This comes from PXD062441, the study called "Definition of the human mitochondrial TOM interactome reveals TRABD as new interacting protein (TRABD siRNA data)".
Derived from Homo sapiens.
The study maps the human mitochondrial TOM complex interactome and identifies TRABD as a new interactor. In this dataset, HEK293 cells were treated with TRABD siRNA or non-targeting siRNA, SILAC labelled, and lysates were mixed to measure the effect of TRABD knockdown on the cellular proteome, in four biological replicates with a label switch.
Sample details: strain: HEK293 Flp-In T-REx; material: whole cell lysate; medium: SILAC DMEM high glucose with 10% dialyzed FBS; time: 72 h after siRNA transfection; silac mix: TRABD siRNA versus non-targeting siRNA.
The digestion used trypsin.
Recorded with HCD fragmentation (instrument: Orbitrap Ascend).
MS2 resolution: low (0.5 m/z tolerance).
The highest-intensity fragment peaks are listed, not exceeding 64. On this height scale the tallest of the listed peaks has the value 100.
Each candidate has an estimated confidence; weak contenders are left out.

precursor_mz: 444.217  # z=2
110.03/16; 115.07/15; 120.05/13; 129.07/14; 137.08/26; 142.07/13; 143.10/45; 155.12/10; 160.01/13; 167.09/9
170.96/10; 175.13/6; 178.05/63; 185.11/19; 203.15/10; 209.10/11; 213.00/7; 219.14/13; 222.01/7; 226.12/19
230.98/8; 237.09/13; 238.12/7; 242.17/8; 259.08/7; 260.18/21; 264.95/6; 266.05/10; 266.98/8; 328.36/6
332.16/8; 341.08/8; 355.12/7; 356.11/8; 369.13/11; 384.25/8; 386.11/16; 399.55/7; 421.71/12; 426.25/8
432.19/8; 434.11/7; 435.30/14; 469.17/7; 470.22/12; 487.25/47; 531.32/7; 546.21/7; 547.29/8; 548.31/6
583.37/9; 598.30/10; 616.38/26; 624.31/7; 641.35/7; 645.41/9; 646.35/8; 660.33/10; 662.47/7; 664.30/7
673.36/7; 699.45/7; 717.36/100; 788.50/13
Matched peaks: y1 at 185.11, y2 at 242.17, y3 at 356.11, y4 at 487.25, y5 at 616.38, y6 at 717.36, y1-H2O at 167.09, y4-NH3 at 470.22, y5-H2O at 598.30, a2 at 143.10, p-H2O 2+ at 435.30
Interpretation: AVTEMNGR(+10) (confident)
Formula: C28[13C]6H60N8[15N]4O13S
Backbone bonds with an ion: 6 of 7
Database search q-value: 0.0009
Neutral mass: 886.419 Da